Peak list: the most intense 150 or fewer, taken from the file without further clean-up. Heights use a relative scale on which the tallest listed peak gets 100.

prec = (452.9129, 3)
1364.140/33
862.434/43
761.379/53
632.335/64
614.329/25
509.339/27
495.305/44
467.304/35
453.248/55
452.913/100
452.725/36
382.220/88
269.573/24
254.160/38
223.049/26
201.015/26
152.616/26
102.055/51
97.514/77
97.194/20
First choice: RPQLTEEERAK (confidence 0.99)
Molecular formula: C56H97N19O20
Precursor error: +0.8 ppm
Share of listed intensity explained: 63%
Bond coverage: 5 of 10
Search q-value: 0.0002
Protein match: Uncharacterized protein (Tc00.1047053507053.40, Q4DTK1)
Location: 37-47
Organism: Trypanosoma cruzi
Neutral mass: 1355.717 Da
Order not fixed by the main ion series: R1-P2, E7-K11
Assigned peaks: E immonium = 102.055 | b2 = 254.160 | b3 = 382.220 | p(3+) = 452.913 | p(3+) M+1 = 453.248 | b4 = 495.305 | y5-18 = 614.329 | y5 = 632.335 | y6 = 761.379 | y7 = 862.434

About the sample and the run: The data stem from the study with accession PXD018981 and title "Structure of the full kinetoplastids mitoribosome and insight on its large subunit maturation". The study's record names Leishmania tarentolae and Trypanosoma cruzi cruzi. Enzyme used for proteolysis: trypsin. Spectra from Q Exactive.